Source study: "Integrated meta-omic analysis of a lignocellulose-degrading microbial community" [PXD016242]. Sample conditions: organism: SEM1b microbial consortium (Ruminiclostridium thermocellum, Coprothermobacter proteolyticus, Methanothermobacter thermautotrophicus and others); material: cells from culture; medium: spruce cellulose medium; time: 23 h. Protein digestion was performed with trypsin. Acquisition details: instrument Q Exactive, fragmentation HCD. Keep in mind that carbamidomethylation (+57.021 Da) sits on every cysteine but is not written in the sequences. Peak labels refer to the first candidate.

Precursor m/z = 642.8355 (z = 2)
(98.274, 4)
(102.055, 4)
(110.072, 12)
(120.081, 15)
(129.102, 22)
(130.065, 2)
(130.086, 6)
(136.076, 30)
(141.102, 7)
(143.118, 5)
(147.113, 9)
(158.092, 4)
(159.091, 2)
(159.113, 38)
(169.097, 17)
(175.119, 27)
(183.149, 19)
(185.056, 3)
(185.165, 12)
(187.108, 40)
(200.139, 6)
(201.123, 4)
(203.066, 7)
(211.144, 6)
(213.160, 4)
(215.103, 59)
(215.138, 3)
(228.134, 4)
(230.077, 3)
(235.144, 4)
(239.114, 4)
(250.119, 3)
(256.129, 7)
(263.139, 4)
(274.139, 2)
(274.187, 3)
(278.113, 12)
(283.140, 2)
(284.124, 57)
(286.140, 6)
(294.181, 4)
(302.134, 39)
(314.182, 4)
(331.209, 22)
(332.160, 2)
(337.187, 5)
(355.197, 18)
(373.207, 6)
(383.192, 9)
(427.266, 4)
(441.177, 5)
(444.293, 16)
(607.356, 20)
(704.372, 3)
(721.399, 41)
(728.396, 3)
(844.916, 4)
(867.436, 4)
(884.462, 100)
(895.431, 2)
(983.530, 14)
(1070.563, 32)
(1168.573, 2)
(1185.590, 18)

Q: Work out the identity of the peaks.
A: 175.119 y1; 274.187 y2; 331.209 y3; 444.293 y4; 607.356 y5; 721.399 y6; 884.462 y7; 983.530 y8; 1070.563 y9; 1185.590 y10; 215.103 b2; 302.134 b3; 158.092 y1-NH3; 314.182 y3-NH3; 427.266 y4-NH3; 704.372 y6-NH3; 867.436 y7-NH3; 1168.573 y10-NH3; 284.124 b3-H2O; 383.192 b4-H2O; 187.108 a2; 274.139 a3; 185.056 DS-H2O internal; 203.066 DS internal; 235.144 VY-CO internal; 250.119 YN-CO internal; 263.139 VY internal; 278.113 YN internal; 441.177 YNY internal; 136.076 Imm-Y

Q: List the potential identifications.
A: {"VDSVYNYLGVR": 0.99}

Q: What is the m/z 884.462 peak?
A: Peak at m/z 884.462, assigned y7: the last 7 residues (YNYLGVR), charge 1+.